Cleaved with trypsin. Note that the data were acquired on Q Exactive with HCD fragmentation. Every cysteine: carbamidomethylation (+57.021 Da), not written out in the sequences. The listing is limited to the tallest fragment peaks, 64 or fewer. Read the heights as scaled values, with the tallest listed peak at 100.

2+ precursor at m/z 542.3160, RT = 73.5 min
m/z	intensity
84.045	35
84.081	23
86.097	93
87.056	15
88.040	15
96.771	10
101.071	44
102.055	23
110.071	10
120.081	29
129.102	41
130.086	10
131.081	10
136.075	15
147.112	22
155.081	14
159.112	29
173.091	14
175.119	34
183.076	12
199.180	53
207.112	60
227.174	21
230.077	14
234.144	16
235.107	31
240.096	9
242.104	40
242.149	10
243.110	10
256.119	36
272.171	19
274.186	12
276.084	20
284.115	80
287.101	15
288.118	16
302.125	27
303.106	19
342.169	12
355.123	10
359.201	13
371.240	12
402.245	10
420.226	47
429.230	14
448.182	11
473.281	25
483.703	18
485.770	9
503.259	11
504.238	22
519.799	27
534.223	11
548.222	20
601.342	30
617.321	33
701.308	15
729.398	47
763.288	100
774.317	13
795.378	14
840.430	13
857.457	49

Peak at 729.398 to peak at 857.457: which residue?
gap=128.059; residue=glutamine (Q); residue mass=128.059

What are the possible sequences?
LLQQQAQVR
Assignment confidence: 99%

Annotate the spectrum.
- y1, 175.12
- y2, 274.19
- y3, 402.25
- y4, 473.28
- y5, 601.34
- y6, 729.40
- y7, 857.46
- y7(2+), 429.23
- y8(2+), 485.77
- b2, 227.17
- y7-NH3, 840.43
- a2, 199.18
- imm(Q-NH3), 84.05
- imm(L/I), 86.10
- imm(Q), 101.07

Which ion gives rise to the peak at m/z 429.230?
For m/z 429.230, the assignment is y7(2+): the last 7 residues (QQQAQVR), charge 2+.

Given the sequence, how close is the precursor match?
From the calculated m/z, 542.3171, an error of -2.0 ppm follows.

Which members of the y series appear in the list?
y1, y2, y3, y4, y5, y6, y7 and y8.